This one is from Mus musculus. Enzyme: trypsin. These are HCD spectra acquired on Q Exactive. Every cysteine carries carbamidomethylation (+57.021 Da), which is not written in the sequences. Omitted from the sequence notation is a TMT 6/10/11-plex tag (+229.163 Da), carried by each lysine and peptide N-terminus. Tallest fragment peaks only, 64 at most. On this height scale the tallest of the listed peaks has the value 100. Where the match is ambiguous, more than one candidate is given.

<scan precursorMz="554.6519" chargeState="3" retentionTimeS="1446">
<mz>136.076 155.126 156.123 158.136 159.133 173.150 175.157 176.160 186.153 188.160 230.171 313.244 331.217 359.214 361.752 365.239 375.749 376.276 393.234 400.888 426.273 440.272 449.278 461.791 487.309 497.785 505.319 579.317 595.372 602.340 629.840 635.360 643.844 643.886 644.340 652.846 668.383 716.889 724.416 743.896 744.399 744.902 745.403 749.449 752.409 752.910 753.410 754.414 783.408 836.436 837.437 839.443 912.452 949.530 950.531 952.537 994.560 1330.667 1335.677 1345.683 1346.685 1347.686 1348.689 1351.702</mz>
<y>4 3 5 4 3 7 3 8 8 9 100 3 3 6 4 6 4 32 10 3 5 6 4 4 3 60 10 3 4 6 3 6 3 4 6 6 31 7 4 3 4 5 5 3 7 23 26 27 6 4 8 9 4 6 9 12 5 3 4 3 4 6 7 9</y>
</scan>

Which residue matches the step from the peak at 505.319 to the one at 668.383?
The gap equals 163.064 and corresponds to tyrosine (Y), which has a residue mass of 163.063.

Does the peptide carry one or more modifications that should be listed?
Modifications to report: none.

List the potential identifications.
#1 YKEDYEK (0.99)

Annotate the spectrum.
136.076: imm. Y
230.171: whole tag
365.239: a1
375.749: b2^2
376.276: y1
393.234: b1
440.272: b3^2
487.309: y2-18
497.785: b4^2
505.319: y2
579.317: b5^2
602.340: int. KED
635.360: y6^2
643.844: b6^2
668.383: y3
783.408: y4
912.452: y5
994.560: b4

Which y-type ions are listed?
y1, y2, y3, y4, y5 and y6.

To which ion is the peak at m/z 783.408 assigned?
The peak at m/z 783.408 comes from y4, that is, the last 4 residues (DYEK), charge 1+.

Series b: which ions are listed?
b1, b2, b3, b4, b5 and b6.

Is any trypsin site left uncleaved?
Missed cleavages: 1; C-terminal to K2.